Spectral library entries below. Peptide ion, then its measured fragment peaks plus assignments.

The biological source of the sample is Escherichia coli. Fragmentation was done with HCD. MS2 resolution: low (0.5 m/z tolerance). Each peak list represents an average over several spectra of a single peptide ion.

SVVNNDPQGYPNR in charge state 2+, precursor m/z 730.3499
831.43,100.0 <y7>
386.25,53.0 <y3>
464.33,50.4
187.13,43.7 <b2>
1174.54,30.2 <y10>
159.06,25.0 <a2>
832.39,17.8 <y7+i>
606.14,17.5 <y5>
1060.54,17.0 <y9>
946.41,15.5 <y8>
138.01,13.3
1273.67,12.2 <y11>
446.16,11.9
713.37,10.0
418.35,9.6
214.10,9.1
443.33,8.9
833.64,8.7
1095.67,8.6
211.97,8.5
407.88,8.3
607.52,8.0
186.17,8.0
302.18,7.7
168.16,7.5
1096.58,7.2
911.40,6.8 <b9>
465.34,6.6
589.14,6.6
329.09,6.5
1299.84,6.3
761.42,6.3
310.29,5.9
286.03,5.8
1157.54,5.6 <y10-NH3>
466.25,5.4
742.65,5.4
772.45,5.3
387.36,5.3 <y3+i>
1061.79,5.2
Est. probability: 0.99